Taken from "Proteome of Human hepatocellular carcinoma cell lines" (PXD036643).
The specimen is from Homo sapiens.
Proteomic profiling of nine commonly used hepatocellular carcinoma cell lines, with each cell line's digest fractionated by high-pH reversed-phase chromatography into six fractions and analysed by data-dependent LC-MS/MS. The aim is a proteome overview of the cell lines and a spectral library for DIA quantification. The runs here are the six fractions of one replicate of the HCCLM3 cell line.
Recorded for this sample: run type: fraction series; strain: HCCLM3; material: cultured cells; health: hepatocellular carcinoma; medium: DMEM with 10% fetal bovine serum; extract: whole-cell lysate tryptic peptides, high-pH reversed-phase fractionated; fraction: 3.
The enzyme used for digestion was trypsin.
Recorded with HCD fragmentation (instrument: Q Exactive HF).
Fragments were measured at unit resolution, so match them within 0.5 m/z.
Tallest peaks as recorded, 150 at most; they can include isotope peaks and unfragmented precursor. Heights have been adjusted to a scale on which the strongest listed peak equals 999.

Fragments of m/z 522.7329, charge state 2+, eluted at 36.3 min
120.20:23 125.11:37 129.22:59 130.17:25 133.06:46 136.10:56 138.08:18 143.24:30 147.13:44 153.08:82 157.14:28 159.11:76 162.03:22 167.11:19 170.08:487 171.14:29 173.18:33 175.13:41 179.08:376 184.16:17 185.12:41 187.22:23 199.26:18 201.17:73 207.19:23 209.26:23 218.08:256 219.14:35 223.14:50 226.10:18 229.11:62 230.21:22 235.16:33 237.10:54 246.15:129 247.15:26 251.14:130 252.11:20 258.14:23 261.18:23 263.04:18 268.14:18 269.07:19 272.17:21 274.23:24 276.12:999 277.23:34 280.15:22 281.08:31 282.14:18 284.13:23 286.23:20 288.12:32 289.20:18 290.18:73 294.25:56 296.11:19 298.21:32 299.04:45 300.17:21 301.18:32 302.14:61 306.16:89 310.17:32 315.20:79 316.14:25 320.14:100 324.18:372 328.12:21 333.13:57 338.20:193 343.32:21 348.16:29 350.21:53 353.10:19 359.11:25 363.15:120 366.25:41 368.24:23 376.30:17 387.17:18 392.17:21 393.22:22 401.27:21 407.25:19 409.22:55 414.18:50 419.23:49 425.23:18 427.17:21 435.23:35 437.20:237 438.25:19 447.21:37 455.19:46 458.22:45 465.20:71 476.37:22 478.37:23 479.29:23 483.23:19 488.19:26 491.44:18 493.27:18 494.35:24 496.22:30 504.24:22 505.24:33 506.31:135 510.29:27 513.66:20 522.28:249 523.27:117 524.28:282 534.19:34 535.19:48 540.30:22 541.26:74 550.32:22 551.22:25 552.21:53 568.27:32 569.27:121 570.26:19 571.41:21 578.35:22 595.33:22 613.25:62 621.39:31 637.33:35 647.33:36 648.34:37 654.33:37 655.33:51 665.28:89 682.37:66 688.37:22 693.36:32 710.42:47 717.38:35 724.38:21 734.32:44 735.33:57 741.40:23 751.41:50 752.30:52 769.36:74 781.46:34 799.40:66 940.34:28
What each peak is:
m/z 147.13: y1
m/z 276.12: y2 or b2
Likeliest peptide: DC(cam)PHMKEK
Probability correct: 95%
Modified residues: carbamidomethylation on C2
Elemental formula: C42H69N13O14S2
Calculated mass: 1043.4528 Da
Intensity explained: 12%
Backbone bonds with an ion: 1 of 7
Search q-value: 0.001
Precursor neutral mass: 1043.451 Da
Order not fixed by the main ion series: D1-E7